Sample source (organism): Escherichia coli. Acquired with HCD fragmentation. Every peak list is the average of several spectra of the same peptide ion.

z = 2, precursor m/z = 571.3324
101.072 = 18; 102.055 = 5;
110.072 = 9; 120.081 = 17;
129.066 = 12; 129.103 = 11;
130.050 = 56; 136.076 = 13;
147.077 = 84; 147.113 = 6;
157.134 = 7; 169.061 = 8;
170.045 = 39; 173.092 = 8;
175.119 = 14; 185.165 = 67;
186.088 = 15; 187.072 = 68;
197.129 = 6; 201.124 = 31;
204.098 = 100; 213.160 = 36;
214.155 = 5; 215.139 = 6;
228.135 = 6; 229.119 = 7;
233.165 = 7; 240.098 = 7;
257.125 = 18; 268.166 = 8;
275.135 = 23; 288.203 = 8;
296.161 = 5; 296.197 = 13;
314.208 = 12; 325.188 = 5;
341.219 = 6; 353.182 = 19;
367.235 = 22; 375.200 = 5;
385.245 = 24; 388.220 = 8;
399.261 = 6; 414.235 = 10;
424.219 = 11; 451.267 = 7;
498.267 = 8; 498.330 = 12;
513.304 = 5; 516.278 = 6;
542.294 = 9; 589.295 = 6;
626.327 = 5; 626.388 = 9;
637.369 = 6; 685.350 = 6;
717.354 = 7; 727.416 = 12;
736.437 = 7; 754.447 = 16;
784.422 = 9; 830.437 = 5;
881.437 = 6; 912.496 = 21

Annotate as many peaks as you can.
* 147.08 = y1
* 204.10 = y2
* 275.14 = y3
* 388.22 = y4
* 516.28 = y5
* 213.16 = b2
* 314.21 = b3
* 385.25 = b4
* 498.33 = b5
* 626.39 = b6
* 754.45 = b7
* 129.07 = y1-H2O
* 130.05 = y1-NH3
* 186.09 = y2-H2O
* 187.07 = y2-NH3
* 257.13 = y3-H2O
* 296.20 = b3-H2O
* 367.24 = b4-H2O
* 736.44 = b7-H2O
* 185.17 = a2
* 173.09 = internal-TA
* 197.13 = internal-IT-H2O
* 215.14 = internal-IT
* 399.26 = internal-ITAL
* 414.24 = internal-TALQ
* 101.07 = immonium Q

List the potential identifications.
VITALQQLAGQ
ID confidence: very strong, 99%

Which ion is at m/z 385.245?
The peak at m/z 385.245 is assigned to b4, which represents the first 4 residues (VITA), charge 1+.

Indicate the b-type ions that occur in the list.
b2, b3, b4, b5, b6 and b7.

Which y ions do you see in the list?
y1, y2, y3, y4 and y5.